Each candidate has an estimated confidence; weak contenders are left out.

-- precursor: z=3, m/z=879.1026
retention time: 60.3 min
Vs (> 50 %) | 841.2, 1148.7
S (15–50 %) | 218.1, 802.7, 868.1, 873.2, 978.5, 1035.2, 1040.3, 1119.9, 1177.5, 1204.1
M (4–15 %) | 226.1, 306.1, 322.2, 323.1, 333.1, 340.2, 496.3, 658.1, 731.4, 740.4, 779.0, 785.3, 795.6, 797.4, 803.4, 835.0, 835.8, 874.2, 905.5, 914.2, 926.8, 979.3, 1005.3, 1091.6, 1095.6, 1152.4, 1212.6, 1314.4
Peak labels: {"218.1": "y2", "322.2": "b3-18", "323.1": "b3-17", "333.1": "y3", "340.2": "b3", "496.3": "y4", "658.1": "y11^2", "740.4": "y6", "785.3": "y14^2", "841.2": "y23^3", "873.2": "prec-18^3", "914.2": "y16^2", "978.5": "y17^2", "1035.2": "y18^2", "1040.3": "y9", "1091.6": "y19^2", "1119.9": "y20^2", "1148.7": "y21^2", "1152.4": "b21^2", "1177.5": "y10", "1212.6": "y22^2", "1314.4": "y11"}
Top candidate: NPQGGIIEQEAAIHHSNVMLYDAK (99%)
Modified residues: none; Molecular formula: C114H179N33O37S; Matched intensity: 70%; Backbone bonds with an ion: 16 of 23; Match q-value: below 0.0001; Source protein: Large ribosomal subunit protein uL24 (rplX, D6GQ61); Residues: 49-72; Organism: Filifactor alocis; Measured neutral mass: 2634.286 Da; Order taken from the database: Q9-E10, A11-I13, S16-V18, M19-L20, A23-K24

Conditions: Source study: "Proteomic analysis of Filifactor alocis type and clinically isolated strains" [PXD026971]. Taxon: Filifactor alocis. The sample: material: cells; medium: fastidious anaerobe agar; time: 3 days; extract: tryptic digest (PreOmics iST). Peptides were generated by digestion with trypsin. Instrument: Orbitrap Fusion (fragmentation by HCD). Low-resolution MS/MS; allow 0.5 m/z on fragment masses.